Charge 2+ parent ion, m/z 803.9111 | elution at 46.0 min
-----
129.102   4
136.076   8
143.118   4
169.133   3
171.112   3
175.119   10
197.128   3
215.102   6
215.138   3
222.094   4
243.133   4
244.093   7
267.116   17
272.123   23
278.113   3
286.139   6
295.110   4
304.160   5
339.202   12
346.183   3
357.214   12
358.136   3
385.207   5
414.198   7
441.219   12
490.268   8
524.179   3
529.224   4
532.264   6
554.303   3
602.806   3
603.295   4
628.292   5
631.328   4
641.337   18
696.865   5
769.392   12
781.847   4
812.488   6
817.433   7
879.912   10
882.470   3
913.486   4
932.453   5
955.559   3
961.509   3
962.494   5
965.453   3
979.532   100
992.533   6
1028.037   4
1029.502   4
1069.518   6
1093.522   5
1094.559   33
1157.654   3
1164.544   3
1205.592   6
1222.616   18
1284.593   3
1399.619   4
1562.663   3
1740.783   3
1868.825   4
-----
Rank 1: VDGLQDPLQSIHER
Confidence in the match: 0.99
Chemical formula: C68H111N21O24; Theoretical neutral mass: 1605.8111 Da; Precursor mass error: -2.1 ppm; Explained intensity: 66%; Backbone bonds with an ion: 12 of 13; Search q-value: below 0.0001; Protein match: Uncharacterized protein (SMACR_05521, A0A8S8ZW50); Location: 171-184; Organism: Sordaria macrospora; Order not fixed by the main ion series: V1-D2
Explained peaks:
979.532,y(8)
1094.559,y(9)
272.123,b(3)
1222.616,y(10)
641.337,y(5)
357.214,a(4)
441.219,y(3)
339.202,int. PLQ
769.392,y(6)
175.119,y(1)
490.268,y(8) 2+
244.093,int. QD
414.198,int. DGLQ
1205.592,y(10)-NH3
215.102,b(2)
286.139,int. DGL
385.207,b(4)
304.160,y(2)
628.292,b(6)
696.865,y(12) 2+
143.118,int. GL-CO
603.295,y(10)-NH3 2+
882.470,y(7)
554.303,y(4)
171.112,int. GL
602.806,y(10)-H2O 2+
Probably mixed in: MYNDQPVYDNTHDSVVWGNR (3+, m/z 804.02): b(2) 295.110, y(3) 346.183, b(4) 524.179, y(4) 532.264, y(5) 631.328, y(7) 817.433, y(8) 932.453, y(9) 1069.518

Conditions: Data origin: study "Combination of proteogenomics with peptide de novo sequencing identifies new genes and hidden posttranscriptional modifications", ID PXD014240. Origin (species): Sordaria macrospora. Sample details: strain: R19027 (wild type); genotype: wild type; genome: PRJNA391581; material: mycelium; time: 7 days; medium: BMM liquid medium; method: trypsin digestion, pH 8. The digestion used trypsin.